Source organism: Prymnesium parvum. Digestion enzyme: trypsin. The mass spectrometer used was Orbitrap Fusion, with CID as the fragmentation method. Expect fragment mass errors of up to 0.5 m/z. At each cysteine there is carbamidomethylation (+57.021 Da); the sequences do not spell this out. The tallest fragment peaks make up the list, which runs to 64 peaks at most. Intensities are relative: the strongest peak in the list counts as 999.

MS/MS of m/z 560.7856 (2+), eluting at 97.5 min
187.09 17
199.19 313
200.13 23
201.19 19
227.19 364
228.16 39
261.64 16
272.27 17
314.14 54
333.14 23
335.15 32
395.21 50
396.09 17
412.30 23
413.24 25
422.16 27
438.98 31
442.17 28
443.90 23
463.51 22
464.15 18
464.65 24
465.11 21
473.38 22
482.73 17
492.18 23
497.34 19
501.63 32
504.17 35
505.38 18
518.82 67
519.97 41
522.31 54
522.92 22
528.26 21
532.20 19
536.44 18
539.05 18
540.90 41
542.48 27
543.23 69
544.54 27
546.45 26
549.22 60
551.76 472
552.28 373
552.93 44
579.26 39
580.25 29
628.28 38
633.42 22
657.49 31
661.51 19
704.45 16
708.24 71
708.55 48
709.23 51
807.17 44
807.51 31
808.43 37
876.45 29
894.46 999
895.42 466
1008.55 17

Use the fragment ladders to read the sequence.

Precursor m/z = 560.7856, charge = 2+, neutral mass = 1119.557 Da.

y series, C-terminal end first, starting from the mass of water plus a proton (19.018):
y2 333.14: +314.12 = a gap (could be K/Q + W, in either order)
y4 579.26: +246.12 = a gap (could be D + M, or F + V, or M(+15.99) + V, in either order)
y5 708.24: +128.98 = E
y6 807.51: +99.27 = V
y7 894.46: +86.95 = S
From the last y ion up to MH+: 226.10 = a gap (could be E + P, or L/I + L/I, in either order)

b series, N-terminal residue first, counted from a proton (1.007):
b2 227.19: +226.18 = a gap (could be E + P, or L/I + L/I, in either order)
b3 314.14: +86.95 = S
b4 413.24: +99.10 = V
b5 542.48: +129.24 = E
b6 657.49: +115.01 = D
Step from the final b ion to the whole peptide (MH+ - H2O): 445.06 = a gap that this step does not resolve

The complement of y 333.14 lies 130.94 from b 657.49: M

So far the sequence reads {226.18}SVEDM{314.12}, with masses in place of the unread parts.

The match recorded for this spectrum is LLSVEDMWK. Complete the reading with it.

Gap 226.18 -> LL (226.168)
Gap 314.12 -> WK (314.174)
Its calculated mass is 1119.563 Da, and the precursor gives 1119.557.

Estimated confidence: very high, 99%
Identified fragments:
y7: 894.46
precursor-H2O++: 551.76
y7 M+1: 895.42
b2: 227.19
a2: 199.19
y5: 708.24
b3: 314.14
y4: 579.26
b6: 657.49
y6: 807.51
y7-H2O: 876.45
b5: 542.48
b4: 413.24
y2: 333.14